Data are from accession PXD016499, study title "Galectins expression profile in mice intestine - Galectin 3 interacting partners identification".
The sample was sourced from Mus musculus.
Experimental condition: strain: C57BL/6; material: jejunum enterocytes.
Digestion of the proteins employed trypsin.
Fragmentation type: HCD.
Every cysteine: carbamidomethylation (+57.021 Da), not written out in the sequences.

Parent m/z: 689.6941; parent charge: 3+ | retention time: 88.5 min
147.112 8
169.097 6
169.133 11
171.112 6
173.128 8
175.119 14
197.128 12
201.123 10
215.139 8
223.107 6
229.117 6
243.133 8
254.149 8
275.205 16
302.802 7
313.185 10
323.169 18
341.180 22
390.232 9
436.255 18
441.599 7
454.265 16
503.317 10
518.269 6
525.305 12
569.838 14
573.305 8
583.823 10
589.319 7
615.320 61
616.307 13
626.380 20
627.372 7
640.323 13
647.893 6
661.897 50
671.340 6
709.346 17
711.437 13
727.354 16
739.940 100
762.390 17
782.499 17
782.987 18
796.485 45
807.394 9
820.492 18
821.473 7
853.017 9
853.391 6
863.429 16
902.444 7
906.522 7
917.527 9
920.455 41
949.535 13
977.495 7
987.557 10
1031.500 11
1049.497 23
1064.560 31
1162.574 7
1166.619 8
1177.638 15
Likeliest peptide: (+26.02)-LGGSLADSYLDEGFLLDKK
P(correct): 90%
Other candidates: none
Modified residues: an acetaldehyde adduct on the N-terminus
Mass error: +1.6 ppm
Precursor neutral mass: 2066.060 Da
Interpreted peaks: {"147.112": "y1", "169.133": "a2", "197.128": "b2", "254.149": "b3", "275.205": "y2", "313.185": "a4", "323.169": "b4-H2O", "341.180": "b4", "390.232": "y3", "436.255": "b5-H2O", "454.265": "b5", "503.317": "y4", "525.305": "b6", "589.319": "y10^2+", "640.323": "b7", "709.346": "b8-H2O", "727.354": "b8", "807.394": "y14^2+", "820.492": "y7", "949.535": "y8", "1064.560": "y9", "1177.638": "y10"}